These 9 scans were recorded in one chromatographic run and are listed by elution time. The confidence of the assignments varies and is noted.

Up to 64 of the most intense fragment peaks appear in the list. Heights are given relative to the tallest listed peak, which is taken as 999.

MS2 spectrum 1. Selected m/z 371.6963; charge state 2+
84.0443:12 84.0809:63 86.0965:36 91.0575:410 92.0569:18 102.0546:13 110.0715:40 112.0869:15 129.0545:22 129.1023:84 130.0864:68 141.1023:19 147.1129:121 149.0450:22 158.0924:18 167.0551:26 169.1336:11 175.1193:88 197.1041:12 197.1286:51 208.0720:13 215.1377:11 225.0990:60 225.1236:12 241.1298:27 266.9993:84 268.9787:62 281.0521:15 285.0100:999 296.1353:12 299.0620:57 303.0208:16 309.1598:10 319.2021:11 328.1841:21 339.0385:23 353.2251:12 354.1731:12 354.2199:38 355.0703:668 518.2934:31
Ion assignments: 147.1129 y1, 319.2021 y3, 518.2934 y5, 328.1841 y6++, 225.0990 b2, 296.1353 b3, 129.1023 y1-H2O, 130.0864 y1-NH3, 197.1041 a2, 84.0443 Q-NH3 immonium, 84.0809 K-NH3 immonium, 110.0715 H immonium
Candidate: SHAQATK (65%)

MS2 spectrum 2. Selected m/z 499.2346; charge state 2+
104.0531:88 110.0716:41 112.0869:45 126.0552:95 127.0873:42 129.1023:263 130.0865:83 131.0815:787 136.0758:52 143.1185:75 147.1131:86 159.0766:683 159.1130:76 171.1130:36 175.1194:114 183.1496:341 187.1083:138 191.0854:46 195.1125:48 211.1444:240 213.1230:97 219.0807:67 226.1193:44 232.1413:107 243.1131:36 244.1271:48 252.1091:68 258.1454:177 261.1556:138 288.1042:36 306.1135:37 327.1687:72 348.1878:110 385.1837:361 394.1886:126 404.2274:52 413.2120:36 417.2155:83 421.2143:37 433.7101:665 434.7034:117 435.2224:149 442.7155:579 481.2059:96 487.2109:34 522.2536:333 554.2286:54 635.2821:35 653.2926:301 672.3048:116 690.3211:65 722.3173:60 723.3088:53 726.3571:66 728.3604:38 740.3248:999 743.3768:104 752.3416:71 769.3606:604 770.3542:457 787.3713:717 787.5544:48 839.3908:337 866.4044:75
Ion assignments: 147.1131 y1, 261.1556 y2, 348.1878 y3, 435.2224 y4, 522.2536 y5, 653.2926 y6, 740.3248 y7, 839.3908 y8, 159.0766 b2, 258.1454 b3, 129.1023 y1-H2O, 130.0865 y1-NH3, 244.1271 y2-NH3, 635.2821 y6-H2O, 722.3173 y7-H2O, 327.1687 b4-H2O, 131.0815 a2, 143.1185 internal-AV-CO, 159.1130 internal-VS-CO, 171.1130 internal-AV, 187.1083 internal-VS, 191.0854 internal-SM-CO, 219.0807 internal-SM, 288.1042 internal-SMS-H2O, 306.1135 internal-SMS, 104.0531 M immonium
Candidate: SAVSMSSSNK (99%)
Backbone bonds with an ion: 8 of 9 | Source protein: Low molecular mass lipoprotein PBMHPC-23 (P09338) | Taxon: Bombyx mori

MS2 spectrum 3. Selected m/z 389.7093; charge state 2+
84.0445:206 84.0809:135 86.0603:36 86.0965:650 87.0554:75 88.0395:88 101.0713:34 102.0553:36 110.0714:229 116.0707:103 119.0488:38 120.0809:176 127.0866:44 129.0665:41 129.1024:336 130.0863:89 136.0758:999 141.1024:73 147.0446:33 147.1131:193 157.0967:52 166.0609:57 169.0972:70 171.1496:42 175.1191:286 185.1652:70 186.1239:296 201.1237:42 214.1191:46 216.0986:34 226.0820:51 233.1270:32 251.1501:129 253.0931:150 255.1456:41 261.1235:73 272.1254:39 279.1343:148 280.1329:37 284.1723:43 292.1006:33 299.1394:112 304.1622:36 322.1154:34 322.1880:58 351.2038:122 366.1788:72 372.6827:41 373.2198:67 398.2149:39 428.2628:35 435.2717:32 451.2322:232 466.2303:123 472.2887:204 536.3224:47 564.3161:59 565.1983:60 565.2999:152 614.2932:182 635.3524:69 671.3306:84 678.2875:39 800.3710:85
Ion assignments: 147.1131 y1, 351.2038 y3, 466.2303 y4, 565.2999 y5, 214.1191 b2, 129.1024 y1-H2O, 130.0863 y1-NH3, 614.2932 b6-H2O, 87.0554 a1, 186.1239 a2, 84.0809 K-NH3 immonium, 120.0809 F immonium
Candidate: NVVN[+0.9840]GFK (98%)
Backbone bonds with an ion: 4 of 6 | Source protein: Phosphate carrier protein, mitochondrial (733022, Q1HPL2) | Taxon: Bombyx mori

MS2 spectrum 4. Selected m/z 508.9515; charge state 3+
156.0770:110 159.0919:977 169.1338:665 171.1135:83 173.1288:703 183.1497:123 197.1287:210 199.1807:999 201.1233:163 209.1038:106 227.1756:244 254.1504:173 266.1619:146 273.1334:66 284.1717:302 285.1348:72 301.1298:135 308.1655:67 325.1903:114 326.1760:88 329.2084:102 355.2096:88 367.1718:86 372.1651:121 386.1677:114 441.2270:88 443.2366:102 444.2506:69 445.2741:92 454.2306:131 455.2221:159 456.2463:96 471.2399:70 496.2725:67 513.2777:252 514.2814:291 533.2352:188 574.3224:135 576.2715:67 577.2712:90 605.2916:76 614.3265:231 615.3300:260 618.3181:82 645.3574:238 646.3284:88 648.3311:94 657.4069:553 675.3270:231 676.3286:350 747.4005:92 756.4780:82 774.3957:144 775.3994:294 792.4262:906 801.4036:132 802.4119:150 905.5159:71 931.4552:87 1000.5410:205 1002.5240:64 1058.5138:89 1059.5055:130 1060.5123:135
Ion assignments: 657.4069 y5, 329.2084 y5++, 756.4780 y6, 1000.5410 y8, 201.1233 b2, 173.1288 a2
Candidate: SINPLDEVPSK[+57.0215]LR (35%)

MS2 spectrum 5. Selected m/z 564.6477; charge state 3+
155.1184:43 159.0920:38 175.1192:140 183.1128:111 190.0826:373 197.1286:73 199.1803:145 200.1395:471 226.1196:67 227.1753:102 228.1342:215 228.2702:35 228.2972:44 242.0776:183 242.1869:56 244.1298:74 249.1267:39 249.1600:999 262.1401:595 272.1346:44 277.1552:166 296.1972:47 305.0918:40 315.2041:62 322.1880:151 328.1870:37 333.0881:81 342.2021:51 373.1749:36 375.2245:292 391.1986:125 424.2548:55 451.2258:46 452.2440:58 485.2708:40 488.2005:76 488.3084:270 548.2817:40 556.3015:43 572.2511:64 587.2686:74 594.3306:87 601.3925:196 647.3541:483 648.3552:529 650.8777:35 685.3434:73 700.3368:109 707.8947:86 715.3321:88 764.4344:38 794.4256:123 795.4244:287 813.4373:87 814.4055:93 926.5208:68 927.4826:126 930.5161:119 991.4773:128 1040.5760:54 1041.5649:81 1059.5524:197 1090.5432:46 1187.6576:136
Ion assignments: 262.1401 y2, 375.2245 y3, 488.3084 y4, 601.3925 y5, 930.5161 y8, 1059.5524 y9, 1187.6576 y10, 594.3306 y10++, 650.8777 y11++, 707.8947 y12++, 764.4344 y13++, 277.1552 b2, 391.1986 b3, 991.4773 b8, 1090.5432 b9, 244.1298 y2-H2O, 249.1600 a2, 199.1803 internal-LL-CO, 200.1395 internal-IN-CO, 227.1753 internal-LL, 228.1342 internal-IN, 242.1869 internal-IK, 328.1870 internal-DVL, 342.2021 internal-LID, 373.1749 internal-KED, 485.2708 internal-NIKE, 488.2005 internal-KEDD
Candidate: YINIKEDDVLLIDK via the M+1 peak (99%)
Backbone bonds with an ion: 11 of 13

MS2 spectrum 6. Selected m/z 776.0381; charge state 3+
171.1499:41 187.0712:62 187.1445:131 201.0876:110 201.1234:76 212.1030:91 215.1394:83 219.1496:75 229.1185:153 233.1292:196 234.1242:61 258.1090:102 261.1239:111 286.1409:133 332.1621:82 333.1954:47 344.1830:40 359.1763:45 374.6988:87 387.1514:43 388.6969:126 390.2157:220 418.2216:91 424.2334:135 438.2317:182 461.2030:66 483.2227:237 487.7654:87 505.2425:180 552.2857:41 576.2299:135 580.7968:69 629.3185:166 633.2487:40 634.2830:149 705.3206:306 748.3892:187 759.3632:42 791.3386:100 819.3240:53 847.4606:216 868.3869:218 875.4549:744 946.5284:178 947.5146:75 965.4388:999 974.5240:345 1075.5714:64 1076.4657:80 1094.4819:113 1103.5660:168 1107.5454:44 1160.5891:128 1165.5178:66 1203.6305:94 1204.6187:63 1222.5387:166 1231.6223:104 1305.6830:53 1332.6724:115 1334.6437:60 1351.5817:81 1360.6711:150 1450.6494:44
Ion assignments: 333.1954 y2, 390.2157 y3, 505.2425 y4, 634.2830 y5, 705.3206 y6, 868.3869 y7, 965.4388 y8, 483.2227 y8++, 1094.4819 y9, 1165.5178 y10, 1222.5387 y11, 1351.5817 y12, 1450.6494 y13, 418.2216 b3, 629.3185 b5, 388.6969 b6++, 875.4549 b7, 438.2317 b7++, 974.5240 b8, 487.7654 b8++, 1103.5660 b9, 552.2857 b9++, 1160.5891 b10, 580.7968 b10++, 1231.6223 b11, 1360.6711 b12, 1076.4657 y9-H2O, 759.3632 b6-NH3, 234.1242 a2, 847.4606 a7, 946.5284 a8, 1075.5714 a9, 1203.6305 a11, 1332.6724 a12, 187.0712 internal-EG, 201.0876 internal-AE, 201.1234 internal-VE-CO, 212.1030 internal-PN, 229.1185 internal-VE, 233.1292 internal-PY-CO, 258.1090 internal-EGA, 261.1239 internal-PY, 286.1409 internal-VEG, 332.1621 internal-PYA, 387.1514 internal-EGAE, 461.2030 internal-AEPY, 576.2299 internal-PYAED, 633.2487 internal-PYAEDG
Candidate: NFRPNFVVEGAEPYAEDGWK via the M+1 peak (99%)
Backbone bonds with an ion: 15 of 19 | Source protein: MOSC domain-containing protein (692954, A0A8R2RB64) | Taxon: Bombyx mori

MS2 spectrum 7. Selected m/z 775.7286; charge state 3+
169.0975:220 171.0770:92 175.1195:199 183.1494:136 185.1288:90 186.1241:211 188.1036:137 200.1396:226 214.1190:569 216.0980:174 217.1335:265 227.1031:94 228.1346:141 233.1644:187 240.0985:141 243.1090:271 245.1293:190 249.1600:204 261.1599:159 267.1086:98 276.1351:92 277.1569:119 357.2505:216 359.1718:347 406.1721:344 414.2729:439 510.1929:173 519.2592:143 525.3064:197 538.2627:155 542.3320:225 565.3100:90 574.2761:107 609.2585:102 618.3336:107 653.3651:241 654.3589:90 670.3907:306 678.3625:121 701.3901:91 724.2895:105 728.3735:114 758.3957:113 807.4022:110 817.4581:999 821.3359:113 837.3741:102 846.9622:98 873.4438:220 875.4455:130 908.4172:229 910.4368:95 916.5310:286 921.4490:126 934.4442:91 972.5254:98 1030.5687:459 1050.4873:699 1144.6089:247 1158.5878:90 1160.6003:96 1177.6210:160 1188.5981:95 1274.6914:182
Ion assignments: 357.2505 y3, 414.2729 y4, 542.3320 y5, 670.3907 y6, 817.4581 y7, 916.5310 y8, 1030.5687 y9, 1274.6914 y11, 214.1190 b3, 678.3625 b7, 807.4022 b8, 921.4490 b9, 1050.4873 b10, 574.2761 b11++, 525.3064 y5-NH3, 653.3651 y6-NH3, 186.1241 a3, 185.1288 internal-AL, 217.1335 internal-PF-CO, 227.1031 internal-EP, 245.1293 internal-PF, 267.1086 internal-HE, 276.1351 internal-FQ, 359.1718 internal-PFN, 510.1929 internal-HENE
Candidate: AAALDVHENEPFNVFQQGPLK via the M+1 peak (99%)
Backbone bonds with an ion: 13 of 20 | Source protein: C-terminal-binding protein (A0A8R2C6E3) | Taxon: Bombyx mori

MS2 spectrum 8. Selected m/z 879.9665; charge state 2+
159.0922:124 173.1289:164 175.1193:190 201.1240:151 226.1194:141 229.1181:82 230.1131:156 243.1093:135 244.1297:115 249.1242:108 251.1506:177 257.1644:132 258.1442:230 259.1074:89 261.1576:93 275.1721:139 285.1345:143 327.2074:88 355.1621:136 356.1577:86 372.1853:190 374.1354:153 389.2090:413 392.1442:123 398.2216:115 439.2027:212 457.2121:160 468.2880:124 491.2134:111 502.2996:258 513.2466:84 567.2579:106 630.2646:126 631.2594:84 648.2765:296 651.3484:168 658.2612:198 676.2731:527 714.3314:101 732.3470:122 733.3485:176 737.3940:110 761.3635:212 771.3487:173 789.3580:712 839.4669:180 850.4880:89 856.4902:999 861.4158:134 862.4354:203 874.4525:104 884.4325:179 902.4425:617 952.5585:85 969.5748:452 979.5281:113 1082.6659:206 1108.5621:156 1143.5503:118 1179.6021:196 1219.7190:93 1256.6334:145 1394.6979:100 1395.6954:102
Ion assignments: 275.1721 y2, 502.2996 y4, 856.4902 y8, 969.5748 y9, 1082.6659 y10, 1219.7190 y11, 392.1442 b3, 676.2731 b5, 789.3580 b6, 902.4425 b7, 1143.5503 b10, 1256.6334 b11, 258.1442 y2-NH3, 372.1853 y3-NH3, 839.4669 y8-NH3, 259.1074 b2-H2O, 374.1354 b3-H2O, 658.2612 b5-H2O, 771.3487 b6-H2O, 884.4325 b7-H2O, 249.1242 a2, 648.2765 a5, 761.3635 a6, 874.4525 a7, 243.1093 internal-NQ, 251.1506 internal-HL, 285.1345 internal-FH, 398.2216 internal-FHL, 513.2466 internal-DFHL
Candidate: EFDFHLLPSGIINQK via the M+1 peak (99%)
Backbone bonds with an ion: 8 of 14 | Source protein: Adenylosuccinate synthetase (A0A8R2R9Y5) | Taxon: Bombyx mori

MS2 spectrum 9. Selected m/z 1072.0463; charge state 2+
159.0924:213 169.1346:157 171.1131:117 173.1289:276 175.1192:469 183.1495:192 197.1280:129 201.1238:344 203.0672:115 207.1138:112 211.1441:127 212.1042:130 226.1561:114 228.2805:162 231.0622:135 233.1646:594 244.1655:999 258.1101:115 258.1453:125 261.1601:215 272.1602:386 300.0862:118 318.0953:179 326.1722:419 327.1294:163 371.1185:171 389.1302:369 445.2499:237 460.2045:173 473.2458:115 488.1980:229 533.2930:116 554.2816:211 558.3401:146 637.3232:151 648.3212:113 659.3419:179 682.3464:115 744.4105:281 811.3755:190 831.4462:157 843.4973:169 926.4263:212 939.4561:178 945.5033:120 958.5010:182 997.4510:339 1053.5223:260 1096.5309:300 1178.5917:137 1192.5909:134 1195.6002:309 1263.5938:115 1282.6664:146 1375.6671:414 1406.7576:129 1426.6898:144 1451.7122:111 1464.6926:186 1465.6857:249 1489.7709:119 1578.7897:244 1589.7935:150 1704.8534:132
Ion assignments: 175.1192 y1, 473.2458 y4, 744.4105 y7, 831.4462 y8, 1375.6671 y13, 1589.7935 y15, 1704.8534 y16, 211.1441 b2, 326.1722 b3, 554.2816 b5, 637.3232 b6-H2O, 183.1495 a2, 272.1602 internal-TLG
Candidate: PLDIDTLGNMLESSALSPNR (85%)
Backbone bonds with an ion: 9 of 19

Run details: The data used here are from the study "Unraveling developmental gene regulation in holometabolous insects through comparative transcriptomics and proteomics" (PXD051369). Origin (species): Bombyx mori. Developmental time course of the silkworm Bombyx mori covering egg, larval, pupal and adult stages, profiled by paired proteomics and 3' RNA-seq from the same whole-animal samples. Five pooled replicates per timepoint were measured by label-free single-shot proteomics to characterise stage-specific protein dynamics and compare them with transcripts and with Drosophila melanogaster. Cleavage enzyme: trypsin. MS instrument: Orbitrap Exploris 480 | fragmentation: HCD.